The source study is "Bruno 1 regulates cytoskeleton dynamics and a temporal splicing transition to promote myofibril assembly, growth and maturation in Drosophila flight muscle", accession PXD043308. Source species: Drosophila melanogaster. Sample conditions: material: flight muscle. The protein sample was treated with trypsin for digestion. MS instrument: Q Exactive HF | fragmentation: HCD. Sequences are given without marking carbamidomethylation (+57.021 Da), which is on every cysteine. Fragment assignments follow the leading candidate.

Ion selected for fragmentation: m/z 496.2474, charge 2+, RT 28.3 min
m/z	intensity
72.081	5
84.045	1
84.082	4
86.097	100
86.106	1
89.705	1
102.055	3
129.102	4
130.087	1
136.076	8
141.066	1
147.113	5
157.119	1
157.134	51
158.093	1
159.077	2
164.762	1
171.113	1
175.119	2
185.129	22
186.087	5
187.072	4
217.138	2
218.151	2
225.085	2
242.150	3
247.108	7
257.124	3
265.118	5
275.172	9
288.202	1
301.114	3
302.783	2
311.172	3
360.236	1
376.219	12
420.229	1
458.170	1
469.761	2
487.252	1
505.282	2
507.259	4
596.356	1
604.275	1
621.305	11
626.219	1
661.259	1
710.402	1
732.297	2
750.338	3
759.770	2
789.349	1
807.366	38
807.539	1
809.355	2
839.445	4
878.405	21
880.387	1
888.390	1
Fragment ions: 86.10 [Imm-L/I] | 157.13 [a2] | 807.37 [y8] | 185.13 [b2] | 878.41 [y9] | 376.22 [y4] | 621.31 [y6] | 275.17 [y3] | 147.11 [y1] | 129.10 [y1-H2O] | 507.26 [y5] | 84.08 [Imm-K-NH3] | 187.07 [internal-GE] | 242.15 [b3] | 301.11 [internal-GEN] | 750.34 [y7] | 102.06 [Imm-E] | 159.08 [internal-TG] | 218.15 [y2] | 141.07 [internal-TG-H2O] | 789.35 [y8-H2O] | 604.28 [y6-NH3] | 84.05 [Imm-E-H2O] | 130.09 [y1-NH3]
Call: LAGENMTGAK, high, 99%
Modifications: none
Elemental formula: C40H70N12O15S
Monoisotopic mass: 990.4804 Da
Precursor mass error: -0.2 ppm
Bonds covered: 9 of 9
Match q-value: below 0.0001
Neutral mass: 990.480 Da